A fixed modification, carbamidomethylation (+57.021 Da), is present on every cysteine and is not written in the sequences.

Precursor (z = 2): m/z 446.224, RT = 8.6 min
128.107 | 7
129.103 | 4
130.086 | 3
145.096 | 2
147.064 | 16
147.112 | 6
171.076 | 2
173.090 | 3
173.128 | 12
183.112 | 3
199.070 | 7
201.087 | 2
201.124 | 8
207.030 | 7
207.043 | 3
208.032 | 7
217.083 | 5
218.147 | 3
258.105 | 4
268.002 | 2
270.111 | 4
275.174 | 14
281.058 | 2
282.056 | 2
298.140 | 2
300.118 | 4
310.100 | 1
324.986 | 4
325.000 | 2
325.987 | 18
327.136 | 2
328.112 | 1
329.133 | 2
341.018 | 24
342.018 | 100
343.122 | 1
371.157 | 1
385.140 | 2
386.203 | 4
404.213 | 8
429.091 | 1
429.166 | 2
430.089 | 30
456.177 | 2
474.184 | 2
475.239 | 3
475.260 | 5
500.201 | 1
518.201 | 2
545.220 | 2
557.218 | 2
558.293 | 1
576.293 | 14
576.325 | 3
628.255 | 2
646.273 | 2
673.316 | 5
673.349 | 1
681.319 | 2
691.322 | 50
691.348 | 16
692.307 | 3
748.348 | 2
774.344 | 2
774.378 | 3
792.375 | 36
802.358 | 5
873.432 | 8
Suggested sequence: VTDTAEGAK
How sure: 0.99
Competing matches: n/a
Modifications: none
Molecular formula: C36H62N10O16
Calculated mass: 890.4345 Da
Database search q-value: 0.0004
Fragment assignments:
129.10 → y(1)-H2O+
130.09 → y(1)-NH3+
147.11 → y(1)+
173.13 → a(2)+
183.11 → b(2)-H2O+
201.12 → b(2)+
218.15 → y(2)+
258.11 → int(AEG)
275.17 → y(3)+
298.14 → b(3)-H2O+
386.20 → y(4)-H2O+
404.21 → y(4)+
475.26 → y(5)+
558.29 → y(6)-H2O+
576.29 → y(6)+
673.32 → y(7)-H2O+
691.32 → y(7)+
774.38 → y(8)-H2O+
792.38 → y(8)+

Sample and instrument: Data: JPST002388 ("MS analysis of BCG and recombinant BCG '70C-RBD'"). Sample conditions: organism: Mycobacterium bovis BCG; medium: Sauton medium; extract: SDS-PAGE gel band, in-gel trypsin digest. Proteins were subjected to digestion with trypsin. Which instrument? TripleTOF 5600.